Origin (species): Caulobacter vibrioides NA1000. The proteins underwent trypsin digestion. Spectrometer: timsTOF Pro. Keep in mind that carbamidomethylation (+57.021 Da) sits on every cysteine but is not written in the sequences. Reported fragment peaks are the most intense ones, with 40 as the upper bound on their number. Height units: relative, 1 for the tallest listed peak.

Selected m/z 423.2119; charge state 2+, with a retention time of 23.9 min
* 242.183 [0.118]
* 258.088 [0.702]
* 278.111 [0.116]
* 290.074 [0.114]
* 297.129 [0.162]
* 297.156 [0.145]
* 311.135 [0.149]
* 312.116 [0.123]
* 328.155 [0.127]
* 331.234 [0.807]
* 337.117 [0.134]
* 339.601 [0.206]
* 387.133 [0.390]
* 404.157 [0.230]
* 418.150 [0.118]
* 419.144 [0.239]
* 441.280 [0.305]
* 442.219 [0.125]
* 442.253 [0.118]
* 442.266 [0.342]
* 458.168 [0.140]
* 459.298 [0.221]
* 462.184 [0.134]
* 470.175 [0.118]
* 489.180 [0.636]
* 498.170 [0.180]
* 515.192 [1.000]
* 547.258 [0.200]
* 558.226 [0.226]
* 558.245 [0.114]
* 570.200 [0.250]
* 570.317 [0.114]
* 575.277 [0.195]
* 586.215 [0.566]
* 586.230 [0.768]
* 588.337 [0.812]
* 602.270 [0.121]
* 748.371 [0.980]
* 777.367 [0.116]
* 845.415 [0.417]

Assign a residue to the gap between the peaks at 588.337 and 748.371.
Gap of 160.034 observed, consistent with residue mass 160.031 for cysteine (C) with carbamidomethylation.

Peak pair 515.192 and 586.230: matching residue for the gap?
The gap comes to 71.038. The residue that fits is alanine (A), residue mass 71.037.

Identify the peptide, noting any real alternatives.
PCEQALK
ID confidence: 99%

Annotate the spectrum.
b4: 515.192
y6: 748.371
y5: 588.337
y3: 331.234
b5: 586.230
b2: 258.088
internal-CEQA: 489.180
parent: 845.415
b3: 387.133
y4-NH3: 442.266
y4-H2O: 441.280
y4: 459.298
b4-NH3: 498.170